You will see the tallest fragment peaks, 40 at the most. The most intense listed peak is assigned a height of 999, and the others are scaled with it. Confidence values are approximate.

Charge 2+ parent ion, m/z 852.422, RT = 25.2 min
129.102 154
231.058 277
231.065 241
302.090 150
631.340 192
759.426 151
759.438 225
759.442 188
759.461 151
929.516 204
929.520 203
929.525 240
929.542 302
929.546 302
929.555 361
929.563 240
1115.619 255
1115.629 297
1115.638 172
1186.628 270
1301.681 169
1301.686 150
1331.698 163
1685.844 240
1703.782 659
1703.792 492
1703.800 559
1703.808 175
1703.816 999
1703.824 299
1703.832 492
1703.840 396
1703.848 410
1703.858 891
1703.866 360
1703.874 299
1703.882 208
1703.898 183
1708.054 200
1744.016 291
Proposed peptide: DDATDAWGIKVERVE [good]
Modifications: none
Molecular formula: C73H114N20O27
Calculated mass: 1702.8162 Da
Share of listed intensity explained: 14%
Organism: Homo sapiens
Residues whose order the peaks leave open: A3-T4, D5-A6, G8-I9, V11-E15
Interpreted peaks:
  231.058 b2
  631.340 y5
  759.438 y6
  929.542 y8
  1115.619 y9
  1301.686 y11
  1703.824 prec

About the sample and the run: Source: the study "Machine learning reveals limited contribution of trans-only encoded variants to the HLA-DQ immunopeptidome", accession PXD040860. organism=Homo sapiens. Recorded for this sample: run type: fraction series; strain: IHW09100; material: HLA-homozygous B lymphoblastoid cells; medium: RPMI with 15% fetal bovine serum and sodium pyruvate; extract: HLA-DQ-bound peptides (SPVL3 antibody affinity eluate); fraction: RP-HPLC fraction 21. The samples were not digested with a protease. What were the spectra measured on? TripleTOF 5600.